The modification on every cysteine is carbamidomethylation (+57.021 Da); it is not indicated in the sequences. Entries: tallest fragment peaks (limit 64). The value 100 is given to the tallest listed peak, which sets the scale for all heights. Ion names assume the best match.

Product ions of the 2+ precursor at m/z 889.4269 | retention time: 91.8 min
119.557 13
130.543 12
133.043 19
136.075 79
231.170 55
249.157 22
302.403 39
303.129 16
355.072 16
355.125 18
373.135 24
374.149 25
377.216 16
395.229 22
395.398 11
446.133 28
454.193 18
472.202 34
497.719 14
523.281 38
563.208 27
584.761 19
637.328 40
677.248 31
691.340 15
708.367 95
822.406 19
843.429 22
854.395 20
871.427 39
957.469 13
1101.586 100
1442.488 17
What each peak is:
ion	m/z
y2	231.170
y10	1101.586
b5	563.208
b6	677.248
b4-H2O	446.133
int CVN	374.149
int PPTV	395.229
int PPTVQN	637.328
imm C(cam)	133.043
imm Y	136.075
Top candidate: DTSCVNPPTVQNAYIV - uncertain
Measured neutral mass: 1776.839 Da

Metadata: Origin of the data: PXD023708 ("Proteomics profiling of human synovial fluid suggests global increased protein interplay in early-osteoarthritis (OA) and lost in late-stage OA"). organism=Homo sapiens. Conditions of this sample: material: synovial fluid; clinical group: knee osteoarthritis. Protein cleavage by trypsin. Fragmentation: HCD; instrument: Q Exactive HF-X.